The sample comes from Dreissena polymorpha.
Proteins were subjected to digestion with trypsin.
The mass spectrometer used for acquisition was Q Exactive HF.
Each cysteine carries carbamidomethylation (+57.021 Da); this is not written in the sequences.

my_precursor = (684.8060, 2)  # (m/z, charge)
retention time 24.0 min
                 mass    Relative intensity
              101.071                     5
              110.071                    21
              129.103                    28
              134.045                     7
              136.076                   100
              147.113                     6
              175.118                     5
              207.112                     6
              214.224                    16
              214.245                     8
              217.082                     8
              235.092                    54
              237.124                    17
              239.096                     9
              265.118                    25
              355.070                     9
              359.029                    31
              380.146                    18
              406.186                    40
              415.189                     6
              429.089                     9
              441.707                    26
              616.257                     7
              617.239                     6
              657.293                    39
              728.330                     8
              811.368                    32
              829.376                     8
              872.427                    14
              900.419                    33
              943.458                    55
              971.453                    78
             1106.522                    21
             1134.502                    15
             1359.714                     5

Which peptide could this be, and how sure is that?
RQEAGDATAAYTD - 99%

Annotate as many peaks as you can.
- 136.076: immonium Y
- 971.453: b10
- 943.458: a10
- 235.092: y2
- 406.186: b8-18^2
- 657.293: b6
- 900.419: b9
- 811.368: b8-18
- 441.707: b9-18^2
- 265.118: int(YT)
- 1106.522: a11
- 380.146: y3-18
- 237.124: int(YT-28)
- 1134.502: b11
- 829.376: b8
- 728.330: b7
- 217.082: y2-18
- 134.045: y1
- 415.189: b8^2
- 101.071: immonium Q